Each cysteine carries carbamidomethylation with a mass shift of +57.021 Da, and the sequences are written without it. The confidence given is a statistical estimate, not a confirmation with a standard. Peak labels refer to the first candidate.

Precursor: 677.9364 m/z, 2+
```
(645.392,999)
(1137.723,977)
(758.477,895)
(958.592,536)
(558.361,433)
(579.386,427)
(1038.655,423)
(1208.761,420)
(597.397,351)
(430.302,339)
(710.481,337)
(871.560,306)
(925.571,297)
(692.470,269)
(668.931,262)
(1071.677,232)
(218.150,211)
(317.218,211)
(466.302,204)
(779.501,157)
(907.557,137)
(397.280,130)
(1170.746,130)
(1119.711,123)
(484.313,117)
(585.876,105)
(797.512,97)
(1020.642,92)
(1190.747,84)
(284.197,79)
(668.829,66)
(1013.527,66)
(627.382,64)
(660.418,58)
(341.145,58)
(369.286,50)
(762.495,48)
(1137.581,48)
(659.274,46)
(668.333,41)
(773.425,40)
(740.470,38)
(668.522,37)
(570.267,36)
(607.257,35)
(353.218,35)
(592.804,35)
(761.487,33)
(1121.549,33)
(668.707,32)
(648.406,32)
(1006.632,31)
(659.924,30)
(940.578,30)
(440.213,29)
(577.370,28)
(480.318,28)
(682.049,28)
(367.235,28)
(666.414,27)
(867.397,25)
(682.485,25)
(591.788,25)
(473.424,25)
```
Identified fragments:
218.150	y2
317.218	y3
430.302	y4
558.361	y5
645.392	y6
758.477	y7
871.560	y8
958.592	y9
1071.677	y10
1170.746	y11
585.876	y11(2+)
284.197	b3
397.280	b4
484.313	b5
597.397	b6
710.481	b7
797.512	b8
925.571	b9
1038.655	b10
1137.723	b11
1208.761	b12
627.382	y6-H2O
740.470	y7-H2O
940.578	y9-H2O
466.302	b5-H2O
579.386	b6-H2O
692.470	b7-H2O
779.501	b8-H2O
907.557	b9-H2O
1020.642	b10-H2O
1119.711	b11-H2O
1190.747	b12-H2O
369.286	a4
682.485	a7
668.931	parent-H2O(2+)
Ranking:
  IAVLSILSQIVAK (firm, 99%)
Formula: C63H115N15O17
Calculated monoisotopic mass: 1353.8595 Da
Share of listed intensity explained: 90%
Backbone bonds with an ion: 11 of 12
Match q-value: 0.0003
Protein: Glutamine--fructose-6-phosphate aminotransferase [isomerizing] (glmS, P64227)
Location: 407-419
Species: Staphylococcus aureus
Precursor neutral mass: 1353.858 Da
Specificity: one end was not made by the enzyme
Residues the ladder does not order: I1-A2

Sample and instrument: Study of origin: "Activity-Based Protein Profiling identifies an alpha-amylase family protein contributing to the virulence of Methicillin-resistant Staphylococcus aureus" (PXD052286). Sample species: Staphylococcus aureus. Live cells labelled with biotinylated probes (2 µM) or DMSO, lysed in RIPA, streptavidin enrichment, on-bead trypsin digestion, C18 cleanup; nanoLC C18 60 min gradient, Orbitrap Exploris 480 DDA Top20; Proteome Discoverer 2.5. Recorded for this sample: strain: USA300 JE2; material: cells; medium: tryptic soy agar with 100 mM MgCl2; time: 24 h growth; extract: streptavidin enrichment of probe-labelled proteins. Peptides were produced with trypsin as the protease. Fragmentation method: CID.